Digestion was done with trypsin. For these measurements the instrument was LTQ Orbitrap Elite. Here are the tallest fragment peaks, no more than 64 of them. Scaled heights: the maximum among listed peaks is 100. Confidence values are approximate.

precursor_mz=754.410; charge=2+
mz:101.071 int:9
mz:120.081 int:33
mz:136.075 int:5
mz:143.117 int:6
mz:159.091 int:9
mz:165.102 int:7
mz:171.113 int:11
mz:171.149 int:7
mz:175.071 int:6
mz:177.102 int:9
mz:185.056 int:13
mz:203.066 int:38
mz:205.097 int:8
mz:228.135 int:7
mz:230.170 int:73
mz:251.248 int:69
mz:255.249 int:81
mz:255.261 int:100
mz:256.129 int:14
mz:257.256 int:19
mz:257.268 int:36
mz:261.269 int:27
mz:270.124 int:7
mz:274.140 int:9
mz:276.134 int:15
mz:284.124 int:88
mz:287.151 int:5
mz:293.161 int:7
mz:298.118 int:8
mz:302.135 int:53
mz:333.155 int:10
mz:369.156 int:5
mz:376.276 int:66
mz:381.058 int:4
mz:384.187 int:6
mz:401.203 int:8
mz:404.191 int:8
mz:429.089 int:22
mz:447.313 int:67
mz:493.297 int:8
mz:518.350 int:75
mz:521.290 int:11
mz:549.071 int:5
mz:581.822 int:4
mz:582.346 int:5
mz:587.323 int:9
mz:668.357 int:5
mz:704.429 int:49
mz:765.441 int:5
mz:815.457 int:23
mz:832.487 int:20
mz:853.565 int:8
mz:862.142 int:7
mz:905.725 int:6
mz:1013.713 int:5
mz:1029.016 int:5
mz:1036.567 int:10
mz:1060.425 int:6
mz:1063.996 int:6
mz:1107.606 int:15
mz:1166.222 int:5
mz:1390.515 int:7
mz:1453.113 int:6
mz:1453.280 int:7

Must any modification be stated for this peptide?
Yes, it has a TMT 6/10/11-plex tag on K12.

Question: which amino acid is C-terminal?
It is lysine (K).

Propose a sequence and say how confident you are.
DSVVAGFQWAAK[TMT6plex]
ID confidence: 0.99
Next best: none

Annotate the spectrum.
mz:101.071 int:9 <imm Q>
mz:120.081 int:33 <imm F>
mz:136.075 int:5 <unknown>
mz:143.117 int:6 <internal-VA-28>
mz:159.091 int:9 <imm W>
mz:165.102 int:7 <unknown>
mz:171.113 int:11 <internal-VA>
mz:171.149 int:7 <unknown>
mz:175.071 int:6 <a2>
mz:177.102 int:9 <internal-GF-28>
mz:185.056 int:13 <b2-18>
mz:203.066 int:38 <b2>
mz:205.097 int:8 <internal-GF>
mz:228.135 int:7 <internal-VAG>
mz:230.170 int:73 <cleaved tag>
mz:251.248 int:69 <unknown>
mz:255.249 int:81 <unknown>
mz:255.261 int:100 <unknown>
mz:256.129 int:14 <unknown>
mz:257.256 int:19 <unknown>
mz:257.268 int:36 <unknown>
mz:261.269 int:27 <unknown>
mz:270.124 int:7 <unknown>
mz:274.140 int:9 <a3>
mz:276.134 int:15 <internal-FQ>
mz:284.124 int:88 <b3-18>
mz:287.151 int:5 <unknown>
mz:293.161 int:7 <unknown>
mz:298.118 int:8 <unknown>
mz:302.135 int:53 <b3>
mz:333.155 int:10 <internal-GFQ>
mz:369.156 int:5 <unknown>
mz:376.276 int:66 <y1>
mz:381.058 int:4 <unknown>
mz:384.187 int:6 <unknown>
mz:401.203 int:8 <b4>
mz:404.191 int:8 <internal-AGFQ>
mz:429.089 int:22 <unknown>
mz:447.313 int:67 <y2>
mz:493.297 int:8 <unknown>
mz:518.350 int:75 <y3>
mz:521.290 int:11 <unknown>
mz:549.071 int:5 <unknown>
mz:581.822 int:4 <unknown>
mz:582.346 int:5 <unknown>
mz:587.323 int:9 <unknown>
mz:668.357 int:5 <unknown>
mz:704.429 int:49 <y4>
mz:765.441 int:5 <unknown>
mz:815.457 int:23 <y5-17>
mz:832.487 int:20 <y5>
mz:853.565 int:8 <unknown>
mz:862.142 int:7 <unknown>
mz:905.725 int:6 <unknown>
mz:1013.713 int:5 <unknown>
mz:1029.016 int:5 <unknown>
mz:1036.567 int:10 <unknown>
mz:1060.425 int:6 <unknown>
mz:1063.996 int:6 <unknown>
mz:1107.606 int:15 <y8>
mz:1166.222 int:5 <unknown>
mz:1390.515 int:7 <unknown>
mz:1453.113 int:6 <unknown>
mz:1453.280 int:7 <unknown>

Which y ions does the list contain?
y1, y2, y3, y4, y5 and y8.

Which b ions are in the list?
b2, b3 and b4.

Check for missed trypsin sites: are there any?
The peptide contains none.

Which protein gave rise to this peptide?
Eukaryotic translation elongation factor 2 (A0A3Q2CGI9), residues 682 to 693; the same sequence is also encoded elsewhere (other genes: 1).